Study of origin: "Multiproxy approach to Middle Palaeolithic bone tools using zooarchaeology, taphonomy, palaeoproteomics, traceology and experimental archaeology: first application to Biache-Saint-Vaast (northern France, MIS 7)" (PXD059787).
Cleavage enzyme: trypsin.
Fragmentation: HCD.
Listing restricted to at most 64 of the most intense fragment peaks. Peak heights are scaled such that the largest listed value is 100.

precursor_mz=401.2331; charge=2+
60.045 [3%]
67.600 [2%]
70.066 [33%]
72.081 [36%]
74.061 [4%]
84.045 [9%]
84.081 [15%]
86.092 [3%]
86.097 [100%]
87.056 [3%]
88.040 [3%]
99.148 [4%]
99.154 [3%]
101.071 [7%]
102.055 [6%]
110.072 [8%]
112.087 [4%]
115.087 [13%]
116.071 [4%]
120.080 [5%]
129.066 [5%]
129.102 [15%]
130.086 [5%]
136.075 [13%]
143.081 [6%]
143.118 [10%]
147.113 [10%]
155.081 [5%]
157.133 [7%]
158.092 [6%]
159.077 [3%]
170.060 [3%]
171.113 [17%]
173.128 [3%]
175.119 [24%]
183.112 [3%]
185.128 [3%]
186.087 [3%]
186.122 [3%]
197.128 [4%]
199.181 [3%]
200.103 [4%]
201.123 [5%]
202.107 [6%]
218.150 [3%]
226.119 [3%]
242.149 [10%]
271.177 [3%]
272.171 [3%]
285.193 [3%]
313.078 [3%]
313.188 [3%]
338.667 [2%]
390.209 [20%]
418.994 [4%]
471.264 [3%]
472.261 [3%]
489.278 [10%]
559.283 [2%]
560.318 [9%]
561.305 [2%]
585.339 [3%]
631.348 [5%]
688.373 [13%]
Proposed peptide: LGAAVGASR
Assignment confidence: 0.99
Other possibilities: none
Modified residues: none; Elemental formula: C33H60N12O11; Theoretical neutral mass: 800.4505 Da; Precursor mass error: +1.5 ppm; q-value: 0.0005; Measured neutral mass: 800.452 Da
Fragment matches: 60.045: immonium S, 72.081: immonium V, 86.097: immonium L/I, 101.071: internal-GA-CO, 112.087: immonium R-NH3, 115.087: internal-AA-CO, 129.066: internal-GA, 143.081: internal-AA, 143.118: a2, 158.092: y1-NH3, 159.077: internal-AS, 171.113: b2, 175.119: y1, 200.103: internal-GAA, 242.149: b3, 285.193: a4, 313.188: b4, 390.209: y4, 471.264: y5-H2O, 489.278: y5, 560.318: y6, 631.348: y7, 688.373: y8